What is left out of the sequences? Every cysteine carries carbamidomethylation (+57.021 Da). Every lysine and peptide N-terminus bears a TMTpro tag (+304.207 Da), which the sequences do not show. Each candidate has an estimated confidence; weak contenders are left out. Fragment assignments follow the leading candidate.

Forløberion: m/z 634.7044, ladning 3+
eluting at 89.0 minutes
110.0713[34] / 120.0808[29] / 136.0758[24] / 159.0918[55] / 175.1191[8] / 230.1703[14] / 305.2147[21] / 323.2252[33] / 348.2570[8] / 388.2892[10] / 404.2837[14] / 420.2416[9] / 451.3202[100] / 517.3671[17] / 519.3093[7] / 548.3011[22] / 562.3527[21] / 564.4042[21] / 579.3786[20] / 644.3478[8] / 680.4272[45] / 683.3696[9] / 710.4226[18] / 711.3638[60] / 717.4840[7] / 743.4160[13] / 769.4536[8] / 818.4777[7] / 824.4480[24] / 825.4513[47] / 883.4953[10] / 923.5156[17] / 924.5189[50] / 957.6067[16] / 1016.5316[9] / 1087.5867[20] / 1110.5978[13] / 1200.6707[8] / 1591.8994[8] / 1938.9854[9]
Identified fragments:
* 451.3202 = y1 +K
* 579.3786 = y2 +Q
* 680.4272 = y3 +T
* 420.2416 = b1 +D
* 548.3011 = b2 +Q
* 711.3638 = b3 +Y
* 824.4480 = b4 +L
* 923.5156 = b5 +V
* 562.3527 = y2-NH3
* 683.3696 = a3
* 136.0758 = imm(Y)
* 159.0918 = imm(W)
* 305.2147 = tag ion
ID: DQYLVWLTQK
Conf.: 99%
Formula: C77[13C]14H142N16[15N]4O23 | Calculated mass: 1901.0908 Da | Precursor error: +0.3 ppm | Bond coverage: 8 of 9 | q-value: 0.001 | Protein: Phosphatidylinositol 3-kinase regulatory subunit beta (Pik3r2, Q63788) | Protein positions: 569-578 | Organism: Rattus norvegicus | Neutral mass: 1901.091 Da | Order taken from the database: W6-L7
Further peaks fit a co-eluting peptide: VISLTACLVNQNLR (3+), giving y1 175.1191, b2 517.3671, y5 644.3478, b4 717.4840, y6 743.4160, y8 1016.5316

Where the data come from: Source species: Rattus norvegicus. The sample: material: hippocampus; time: young adult (8 weeks old at start); tmt mix: ethanol gavage and water gavage rats; fraction: 14. Digestion enzyme: trypsin. Data were collected on Q Exactive HF.